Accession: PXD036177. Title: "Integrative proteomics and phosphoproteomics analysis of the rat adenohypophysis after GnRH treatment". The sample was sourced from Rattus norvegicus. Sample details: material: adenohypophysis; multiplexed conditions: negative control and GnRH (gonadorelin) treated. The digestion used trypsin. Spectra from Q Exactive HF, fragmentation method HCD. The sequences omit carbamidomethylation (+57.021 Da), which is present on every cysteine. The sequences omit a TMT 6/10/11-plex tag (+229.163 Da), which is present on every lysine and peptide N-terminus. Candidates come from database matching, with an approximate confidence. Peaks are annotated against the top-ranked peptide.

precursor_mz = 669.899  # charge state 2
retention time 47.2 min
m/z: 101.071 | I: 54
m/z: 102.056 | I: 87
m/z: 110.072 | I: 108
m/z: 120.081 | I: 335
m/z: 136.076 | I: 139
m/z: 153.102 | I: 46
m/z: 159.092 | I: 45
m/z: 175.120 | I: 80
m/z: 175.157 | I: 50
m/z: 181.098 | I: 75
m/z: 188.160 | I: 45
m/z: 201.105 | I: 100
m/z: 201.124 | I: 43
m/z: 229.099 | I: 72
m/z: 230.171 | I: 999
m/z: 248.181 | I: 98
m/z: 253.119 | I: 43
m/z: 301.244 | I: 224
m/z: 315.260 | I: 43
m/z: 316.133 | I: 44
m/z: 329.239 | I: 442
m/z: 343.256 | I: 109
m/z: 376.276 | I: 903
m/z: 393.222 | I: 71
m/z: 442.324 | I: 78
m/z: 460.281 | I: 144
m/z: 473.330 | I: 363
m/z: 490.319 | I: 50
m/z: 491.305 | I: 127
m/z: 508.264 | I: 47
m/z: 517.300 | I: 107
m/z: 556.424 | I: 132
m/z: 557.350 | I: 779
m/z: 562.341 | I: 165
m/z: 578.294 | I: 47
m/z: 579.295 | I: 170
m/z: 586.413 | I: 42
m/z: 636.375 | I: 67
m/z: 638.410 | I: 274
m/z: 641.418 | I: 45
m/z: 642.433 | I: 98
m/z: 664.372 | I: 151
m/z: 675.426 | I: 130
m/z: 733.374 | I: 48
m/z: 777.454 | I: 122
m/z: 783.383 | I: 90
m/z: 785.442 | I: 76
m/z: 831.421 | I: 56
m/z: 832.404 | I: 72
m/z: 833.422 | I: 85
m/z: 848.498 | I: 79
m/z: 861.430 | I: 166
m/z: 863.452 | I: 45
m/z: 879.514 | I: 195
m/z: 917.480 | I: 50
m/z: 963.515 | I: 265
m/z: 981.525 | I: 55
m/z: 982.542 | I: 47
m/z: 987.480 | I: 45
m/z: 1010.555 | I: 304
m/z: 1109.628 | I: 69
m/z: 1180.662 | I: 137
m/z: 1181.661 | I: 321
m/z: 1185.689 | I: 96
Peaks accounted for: 376.276 y1 +K | 491.305 y2 +D | 562.341 y3 +A | 675.426 y4 +L | 879.514 y6 +GF | 1010.555 y7 +M | 329.239 b1 +V | 460.281 b2 +M | 517.300 b3 +G | 664.372 b4 +F | 777.454 b5 +L | 848.498 b6 +A | 963.515 b7 +D | 301.244 a1 | 636.375 a4 | 120.081 Imm-F | 230.171 whole tag
Top hit: VMGFLADK
Posterior probability: 99%
Elemental formula: C56[13C]8H105N11[15N]2O15S
Calculated mass: 1337.7783 Da
Share of listed intensity explained: 49%
Order not shown by the fragments: none